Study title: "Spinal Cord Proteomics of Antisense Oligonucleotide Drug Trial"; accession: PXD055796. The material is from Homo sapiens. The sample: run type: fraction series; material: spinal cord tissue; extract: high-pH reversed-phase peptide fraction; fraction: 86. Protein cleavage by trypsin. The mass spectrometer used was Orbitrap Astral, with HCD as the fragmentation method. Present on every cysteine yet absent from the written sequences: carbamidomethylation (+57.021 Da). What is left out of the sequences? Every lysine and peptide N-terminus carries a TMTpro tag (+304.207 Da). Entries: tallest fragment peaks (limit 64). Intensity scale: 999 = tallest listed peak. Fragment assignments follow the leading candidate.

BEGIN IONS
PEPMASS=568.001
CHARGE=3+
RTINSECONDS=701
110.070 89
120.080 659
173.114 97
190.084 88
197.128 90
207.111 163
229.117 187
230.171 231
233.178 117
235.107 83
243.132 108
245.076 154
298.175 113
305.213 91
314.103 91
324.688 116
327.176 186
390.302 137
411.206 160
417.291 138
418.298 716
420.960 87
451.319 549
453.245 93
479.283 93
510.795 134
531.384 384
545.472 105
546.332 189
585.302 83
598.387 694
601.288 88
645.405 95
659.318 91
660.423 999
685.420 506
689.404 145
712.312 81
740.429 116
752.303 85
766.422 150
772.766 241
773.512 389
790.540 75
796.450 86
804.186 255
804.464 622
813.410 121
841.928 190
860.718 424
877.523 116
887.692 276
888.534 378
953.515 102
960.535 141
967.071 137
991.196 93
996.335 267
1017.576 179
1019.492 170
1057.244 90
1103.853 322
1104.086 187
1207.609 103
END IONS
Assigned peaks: y1 +K = 451.319 | y2 +F = 598.387 | y3 +S = 685.420 | b1 +L = 418.298 | b2 +I = 531.384 | b3 +E = 660.423 | b4 +L = 773.512 | b5 +D = 888.534 | b6 +E = 1017.576 | y4-H2O = 796.450 | a1 = 390.302 | internal SF-CO = 207.111 | internal LD = 229.117 | internal SF = 235.107 | internal IE = 243.132 | internal DE = 245.076 | imm. F = 120.080 | whole tag = 305.213
Candidate peptides:
#1 LIELDESFK (0.99)
Matched intensity: 48%
Cleavages seen: 8 of 8
From protein: C-myc promoter-binding protein (DENND4A, Q7Z401)
Location: 662-670
Order taken from the database: none